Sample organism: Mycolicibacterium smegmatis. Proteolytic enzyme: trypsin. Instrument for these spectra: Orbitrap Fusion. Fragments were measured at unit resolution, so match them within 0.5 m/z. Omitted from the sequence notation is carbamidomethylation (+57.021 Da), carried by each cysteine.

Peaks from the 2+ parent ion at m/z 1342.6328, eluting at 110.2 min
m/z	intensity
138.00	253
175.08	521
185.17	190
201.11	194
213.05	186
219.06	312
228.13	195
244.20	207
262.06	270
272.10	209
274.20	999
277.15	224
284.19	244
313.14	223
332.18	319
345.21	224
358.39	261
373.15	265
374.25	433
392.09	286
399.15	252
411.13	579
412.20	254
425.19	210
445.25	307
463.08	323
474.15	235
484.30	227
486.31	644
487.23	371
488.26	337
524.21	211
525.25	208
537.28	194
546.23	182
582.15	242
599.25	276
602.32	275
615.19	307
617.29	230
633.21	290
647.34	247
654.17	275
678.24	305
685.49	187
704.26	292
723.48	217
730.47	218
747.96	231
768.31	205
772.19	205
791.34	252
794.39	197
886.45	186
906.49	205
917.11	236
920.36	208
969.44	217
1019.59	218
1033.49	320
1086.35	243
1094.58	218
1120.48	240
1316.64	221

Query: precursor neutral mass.
Multiplying (m/z − 1.00728) by 2 gives a neutral mass of 2683.251 Da.

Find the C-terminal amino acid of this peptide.
Arginine (R).

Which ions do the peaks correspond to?
274.20 (y2), 486.31 (y4), 175.08 (y1), 463.08 (b4), 1033.49 (y9), 219.06 (b2), 704.26 (y6), 633.21 (y5), 791.34 (y7), 582.15 (a5), 920.36 (y8), 794.39 (b7), 201.11 (b2-H2O)

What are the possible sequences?
AM(ox)EDFLAGPENLFSILESAM(ox)PDVR 99%